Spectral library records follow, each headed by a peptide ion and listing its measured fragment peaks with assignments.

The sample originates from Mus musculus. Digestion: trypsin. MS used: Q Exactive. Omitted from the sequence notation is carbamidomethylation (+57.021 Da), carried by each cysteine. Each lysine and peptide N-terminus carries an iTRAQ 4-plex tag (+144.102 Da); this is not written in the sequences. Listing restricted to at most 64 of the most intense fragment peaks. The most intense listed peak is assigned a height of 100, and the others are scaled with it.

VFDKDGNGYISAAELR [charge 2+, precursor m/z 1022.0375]
{136.076, 7} [immonium Y]
{145.108, 39} [whole tag]
{145.113, 15}
{156.113, 9}
{158.092, 17} [y1-NH3]
{175.119, 64} [y1]
{201.087, 6} [int(AE)]
{216.181, 13} [a1]
{228.183, 9}
{230.113, 6} [int(SAA)]
{244.177, 19} [b1]
{271.176, 19} [y2-NH3]
{288.203, 83} [y2]
{359.155, 7} [int(SAAE)]
{382.208, 6}
{388.231, 16} [int(DK)]
{391.246, 5} [b2]
{417.245, 8} [y3]
{447.252, 5}
{471.256, 5} [y4-NH3]
{488.282, 9} [y4]
{506.273, 45} [b3]
{532.786, 5}
{559.326, 11}
{561.295, 24} [b8++]
{628.334, 6}
{628.830, 33}
{642.826, 22} [b9++]
{646.352, 26} [y6]
{650.327, 10} [int(FDKD)]
{699.372, 7} [b10++]
{733.880, 12} [b11-H2O++]
{742.884, 5} [b11++]
{749.397, 5}
{750.476, 8} [a4]
{751.385, 9}
{759.436, 15} [y7]
{760.897, 6} [y13-NH3++]
{769.407, 39} [y13++]
{778.471, 14} [b4]
{779.380, 9}
{878.409, 5}
{892.473, 6}
{893.498, 35} [b5]
{922.499, 8} [y8]
{979.518, 25} [y9]
{1013.037, 5} [precursor-H2O++]
{1041.477, 6}
{1064.563, 13} [b7]
{1076.537, 9} [y10-NH3]
{1093.571, 10} [y10]
{1121.582, 18} [b8]
{1132.572, 5} [y11-H2O]
{1133.562, 10} [y11-NH3]
{1150.584, 100} [y11]
{1248.593, 6} [y12-NH3]
{1256.651, 11} [a9]
{1265.611, 25} [y12]
{1284.649, 11} [b9]
{1393.703, 12}
{1537.807, 17} [y13]
{1652.837, 6} [y14]
{1799.908, 8} [y15]
{1898.977, 10}
Probability: 99%

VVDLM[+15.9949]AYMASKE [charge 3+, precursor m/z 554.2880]
{102.055, 12} [immonium E]
{104.053, 9} [immonium M]
{110.071, 11}
{120.081, 62}
{130.065, 8}
{136.076, 100} [immonium Y]
{145.109, 33} [whole tag]
{159.092, 15}
{175.119, 24}
{180.063, 46}
{197.090, 14}
{217.082, 11}
{228.052, 8}
{228.182, 8}
{243.095, 24}
{291.215, 54}
{292.177, 21}
{294.106, 8}
{298.101, 10}
{301.199, 8}
{323.085, 9}
{340.111, 17}
{357.139, 9}
{359.699, 12}
{363.215, 15}
{381.137, 10}
{392.216, 12}
{393.219, 42}
{404.299, 23}
{405.258, 33}
{420.258, 9} [y2]
{421.220, 62}
{427.143, 10}
{434.289, 9}
{458.273, 55} [b3]
{462.284, 41}
{476.261, 13}
{507.289, 30} [y3]
{518.273, 42}
{534.299, 10}
{547.298, 11}
{571.357, 69} [b4]
{578.327, 48} [y4]
{609.351, 28}
{610.354, 31}
{621.332, 37}
{637.346, 16}
{660.383, 10}
{661.360, 8}
{665.340, 24}
{702.400, 14}
{709.367, 21} [y5]
{718.393, 26} [b5]
{720.400, 8}
{722.440, 9}
{723.438, 9}
{734.361, 15}
{773.437, 14}
{789.428, 19} [b6]
{791.460, 11}
{792.459, 13}
{800.394, 13}
{913.477, 8}
{914.479, 9}
Probability: 98%

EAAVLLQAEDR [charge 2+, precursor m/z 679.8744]
{101.071, 9} [immonium Q]
{110.071, 20}
{112.087, 7} [immonium R-NH3]
{120.081, 18}
{133.043, 5}
{136.076, 24}
{145.108, 62} [whole tag]
{145.114, 11}
{158.092, 13} [y1-NH3]
{163.119, 8}
{175.119, 99} [y1]
{197.128, 5}
{228.181, 6}
{230.198, 14}
{242.150, 19} [int(LQ)]
{246.157, 31} [a1]
{258.193, 46}
{273.119, 10} [y2-NH3]
{274.152, 40} [b1]
{284.196, 6} [int(AVL)]
{290.146, 33} [y2]
{291.214, 50}
{292.179, 5}
{294.181, 6}
{317.194, 6} [a2]
{331.173, 14}
{345.189, 35} [b2]
{355.233, 13} [int(LLQ)]
{371.192, 7}
{384.151, 5}
{388.231, 22} [a3]
{393.262, 5}
{402.247, 6}
{416.226, 100} [b3]
{419.188, 5} [y3]
{419.273, 6}
{421.257, 56}
{450.247, 7}
{469.223, 10}
{476.295, 8}
{478.242, 16}
{487.300, 13} [a4]
{490.225, 12} [y4]
{506.345, 22}
{515.294, 66} [b4]
{534.341, 65}
{537.279, 5}
{549.279, 30}
{577.342, 12}
{579.287, 14}
{601.259, 12} [y5-NH3]
{605.378, 25}
{618.283, 18} [y5]
{622.332, 8}
{628.378, 35} [b5]
{731.368, 34} [y6]
{741.465, 7} [b6]
{844.452, 60} [y7]
{891.512, 8}
{943.521, 35} [y8]
{1014.559, 27} [y9]
{1085.594, 63} [y10]
{1196.621, 7}
{1214.637, 81}
Probability: 99%

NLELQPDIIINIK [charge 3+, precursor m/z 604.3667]
{102.055, 11} [immonium E]
{110.071, 19}
{120.081, 51}
{136.076, 16}
{145.108, 28} [whole tag]
{158.092, 7}
{159.092, 17}
{175.119, 34}
{185.092, 9}
{199.180, 12}
{207.138, 9}
{211.144, 9}
{213.087, 49}
{215.139, 12}
{216.146, 14}
{227.175, 8}
{228.183, 12}
{246.157, 9}
{259.152, 9} [b1]
{278.175, 19}
{291.214, 100} [y1]
{298.176, 8}
{304.191, 31}
{326.171, 14} [int(PDI)]
{329.230, 36}
{358.216, 8}
{372.236, 17} [b2]
{375.227, 79}
{392.262, 10}
{404.299, 35} [y2]
{410.742, 8}
{414.319, 12}
{418.717, 13}
{431.275, 25}
{442.314, 66}
{454.313, 11}
{473.285, 11} [a3]
{485.322, 8}
{495.273, 18}
{501.279, 55} [b3]
{505.238, 9}
{518.342, 50} [y3]
{542.305, 14}
{560.316, 27}
{570.302, 10}
{572.773, 8}
{586.362, 20}
{587.342, 19}
{588.311, 34}
{614.361, 38} [b4]
{624.316, 19}
{631.432, 36} [y4]
{673.401, 14}
{686.436, 27}
{714.426, 8} [a5]
{717.351, 47}
{737.399, 8}
{742.422, 69} [b5]
{744.510, 19} [y5]
{786.482, 9}
{805.510, 10}
{830.442, 25}
{954.501, 25} [b7]
{959.479, 39}
Probability: 99%

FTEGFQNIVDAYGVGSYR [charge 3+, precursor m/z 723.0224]
{101.071, 10} [immonium Q]
{120.081, 56} [immonium F]
{129.066, 5}
{136.076, 37} [immonium Y]
{145.109, 9} [whole tag]
{158.092, 6} [y1-NH3]
{159.092, 5}
{175.119, 24} [y1]
{177.102, 4}
{183.112, 5}
{200.139, 14} [int(NI-CO)]
{207.113, 4}
{215.103, 11} [int(VD)]
{223.107, 4}
{226.082, 12}
{228.134, 5} [int(NI)]
{243.109, 10} [int(QN)]
{276.133, 6} [int(FQ)]
{286.139, 6} [int(VDA)]
{291.214, 11}
{292.130, 4} [int(AYG)]
{292.177, 17} [b1]
{294.145, 6}
{321.156, 14} [y2-NH3]
{338.181, 8} [y2]
{349.684, 4}
{363.683, 11}
{373.150, 4}
{393.226, 9} [b2]
{407.156, 8} [int(DAYG)]
{425.214, 10} [y3]
{427.221, 4}
{427.711, 8} [y8-H2O++]
{465.208, 11} [y4-NH3]
{476.221, 4}
{478.238, 4}
{482.235, 31} [y4]
{484.733, 14}
{522.268, 34} [b3]
{541.274, 13}
{561.279, 10} [b4-H2O]
{579.289, 100} [b4]
{581.303, 13} [y5]
{621.299, 7} [y6-NH3]
{638.325, 66} [y6]
{698.364, 36} [a5]
{701.394, 11}
{708.349, 5} [b5-H2O]
{726.358, 68} [b5]
{743.386, 17}
{801.389, 46} [y7]
{814.477, 9}
{826.421, 9} [a6]
{854.417, 66} [b6]
{872.426, 73} [y8]
{923.435, 4}
{940.463, 10} [a7]
{950.445, 4} [b7-H2O]
{951.434, 11} [b7-NH3]
{968.460, 84} [b7]
{987.452, 86} [y9]
{1069.509, 4}
{1081.542, 14} [b8]
{1086.520, 67} [y10]
Probability: 99%